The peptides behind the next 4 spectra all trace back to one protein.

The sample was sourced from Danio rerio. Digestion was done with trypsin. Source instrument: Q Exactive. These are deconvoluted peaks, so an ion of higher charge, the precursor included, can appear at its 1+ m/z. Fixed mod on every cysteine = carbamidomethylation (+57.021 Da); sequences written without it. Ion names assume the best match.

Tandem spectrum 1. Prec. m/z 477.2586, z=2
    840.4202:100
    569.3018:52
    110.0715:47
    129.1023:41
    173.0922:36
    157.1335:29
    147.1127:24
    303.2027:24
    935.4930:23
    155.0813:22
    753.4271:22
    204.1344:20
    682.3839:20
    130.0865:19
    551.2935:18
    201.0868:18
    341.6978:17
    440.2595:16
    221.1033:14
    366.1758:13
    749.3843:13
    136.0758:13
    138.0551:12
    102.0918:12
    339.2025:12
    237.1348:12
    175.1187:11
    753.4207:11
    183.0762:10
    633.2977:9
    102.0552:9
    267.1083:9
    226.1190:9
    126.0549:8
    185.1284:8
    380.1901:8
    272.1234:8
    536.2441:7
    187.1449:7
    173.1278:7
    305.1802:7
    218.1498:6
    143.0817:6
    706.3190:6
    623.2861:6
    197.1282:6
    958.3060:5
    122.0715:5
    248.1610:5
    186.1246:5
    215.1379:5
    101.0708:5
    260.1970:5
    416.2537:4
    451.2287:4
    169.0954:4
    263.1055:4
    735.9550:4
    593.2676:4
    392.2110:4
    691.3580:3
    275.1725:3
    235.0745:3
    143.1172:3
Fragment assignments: 102.0552 (a1) | 110.0715 (imm H) | 129.1023 (y1-H2O) | 130.0865 (y1-NH3) | 143.0817 (int. AA) | 147.1127 (y1) | 157.1335 (int. AI-CO) | 173.0922 (a2) | 183.0762 (b2-H2O) | 185.1284 (int. AI) | 186.1246 (y2-H2O) | 201.0868 (b2) | 204.1344 (y2) | 237.1348 (int. HV) | 267.1083 (int. EH) | 272.1234 (b3) | 303.2027 (y3) | 341.6978 (y6^2) | 366.1758 (int. EHV) | 380.1901 (int. IEH) | 440.2595 (y4) | 451.2287 (int. AIEH) | 551.2935 (y5-H2O) | 569.3018 (y5) | 633.2977 (b6-H2O) | 682.3839 (y6) | 753.4271 (y7)
ID: EAAIEHVGK (prob. 0.99)

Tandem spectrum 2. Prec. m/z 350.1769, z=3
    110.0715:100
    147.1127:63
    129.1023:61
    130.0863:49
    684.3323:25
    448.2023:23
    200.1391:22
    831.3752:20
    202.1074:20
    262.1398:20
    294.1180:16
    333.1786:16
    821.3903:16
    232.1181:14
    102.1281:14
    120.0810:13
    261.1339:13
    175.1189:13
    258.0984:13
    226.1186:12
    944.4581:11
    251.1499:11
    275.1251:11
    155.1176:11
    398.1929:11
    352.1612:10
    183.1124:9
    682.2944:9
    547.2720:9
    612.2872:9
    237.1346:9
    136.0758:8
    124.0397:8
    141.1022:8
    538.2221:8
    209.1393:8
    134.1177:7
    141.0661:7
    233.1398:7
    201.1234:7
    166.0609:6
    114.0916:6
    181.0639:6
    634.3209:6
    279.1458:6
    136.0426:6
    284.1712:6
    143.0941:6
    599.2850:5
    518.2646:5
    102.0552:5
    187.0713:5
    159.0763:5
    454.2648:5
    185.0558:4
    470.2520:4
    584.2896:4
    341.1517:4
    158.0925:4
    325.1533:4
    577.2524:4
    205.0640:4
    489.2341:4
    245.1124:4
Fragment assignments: 110.0715 (imm H) | 129.1023 (y1-H2O) | 130.0863 (y1-NH3) | 147.1127 (y1) | 159.0763 (int. DA-CO) | 187.0713 (int. DA) | 200.1391 (a2) | 209.1393 (int. HV-CO) | 237.1346 (int. HV) | 245.1124 (y2-NH3) | 251.1499 (int. LH) | 262.1398 (y2) | 275.1251 (int. HH) | 333.1786 (y3) | 352.1612 (int. HVD) | 448.2023 (y4) | 547.2720 (y5) | 584.2896 (b5-NH3) | 684.3323 (y6) | 821.3903 (y7)
ID: NLHHVDADK (prob. 0.99)

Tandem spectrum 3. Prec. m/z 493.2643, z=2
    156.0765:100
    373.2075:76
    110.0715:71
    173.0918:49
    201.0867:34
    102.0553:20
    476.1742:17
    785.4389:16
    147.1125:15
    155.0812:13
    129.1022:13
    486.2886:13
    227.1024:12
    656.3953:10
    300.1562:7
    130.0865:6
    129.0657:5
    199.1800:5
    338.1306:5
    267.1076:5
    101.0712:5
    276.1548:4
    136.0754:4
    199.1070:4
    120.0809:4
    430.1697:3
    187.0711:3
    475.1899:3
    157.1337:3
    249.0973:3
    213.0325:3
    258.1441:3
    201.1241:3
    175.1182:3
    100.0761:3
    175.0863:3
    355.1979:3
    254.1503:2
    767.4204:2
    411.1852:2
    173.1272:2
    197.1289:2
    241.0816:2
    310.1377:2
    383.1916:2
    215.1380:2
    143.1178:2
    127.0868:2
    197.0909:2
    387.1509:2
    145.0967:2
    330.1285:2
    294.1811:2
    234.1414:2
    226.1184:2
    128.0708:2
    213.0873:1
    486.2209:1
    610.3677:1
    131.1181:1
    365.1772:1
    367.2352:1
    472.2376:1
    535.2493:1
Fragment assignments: 102.0553 (imm E) | 129.1022 (y1-H2O) | 130.0865 (y1-NH3) | 147.1125 (y1) | 173.0918 (a2) | 201.0867 (b2) | 258.1441 (y2-H2O) | 276.1548 (y2) | 300.1562 (int. EGI) | 330.1285 (b3) | 355.1979 (y3-H2O) | 373.2075 (y3) | 387.1509 (b4) | 486.2886 (y4) | 656.3953 (y6) | 785.4389 (y7)
ID: AEEGIIPEK (prob. 0.99)

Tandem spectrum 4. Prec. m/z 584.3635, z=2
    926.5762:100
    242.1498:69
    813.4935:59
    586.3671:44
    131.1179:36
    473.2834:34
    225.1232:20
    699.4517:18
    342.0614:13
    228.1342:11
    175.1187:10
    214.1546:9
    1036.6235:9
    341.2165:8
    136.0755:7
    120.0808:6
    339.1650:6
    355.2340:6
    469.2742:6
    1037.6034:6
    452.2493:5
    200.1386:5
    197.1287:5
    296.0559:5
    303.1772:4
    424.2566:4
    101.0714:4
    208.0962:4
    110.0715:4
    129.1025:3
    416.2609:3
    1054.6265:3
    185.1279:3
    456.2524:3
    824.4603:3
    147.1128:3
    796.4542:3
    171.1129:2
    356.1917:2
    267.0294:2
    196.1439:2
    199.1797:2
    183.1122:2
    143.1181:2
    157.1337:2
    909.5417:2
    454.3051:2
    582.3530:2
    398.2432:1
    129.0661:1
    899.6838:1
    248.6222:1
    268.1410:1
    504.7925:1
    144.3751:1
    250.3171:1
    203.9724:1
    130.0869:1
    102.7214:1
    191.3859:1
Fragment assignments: 101.0714 (imm Q) | 143.1181 (int. IG-CO) | 171.1129 (int. IG) | 175.1187 (y1) | 200.1386 (int. IN-CO) | 214.1546 (a2) | 225.1232 (b2-NH3) | 228.1342 (int. IN) | 242.1498 (b2) | 303.1772 (y2) | 341.2165 (int. INI) | 355.2340 (b3) | 356.1917 (int. QIN) | 416.2609 (y3) | 452.2493 (b4-NH3) | 454.3051 (int. INII) | 456.2524 (y4-NH3) | 469.2742 (b4) | 473.2834 (y4) | 586.3671 (y5) | 699.4517 (y6) | 813.4935 (y7) | 926.5762 (y8) | 1037.6034 (y9-NH3) | 1054.6265 (y9)
ID: IQINIIGLQR (prob. 0.99)

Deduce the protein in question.
Titin isoform X1 (ttn.1, A0AC58GHJ4).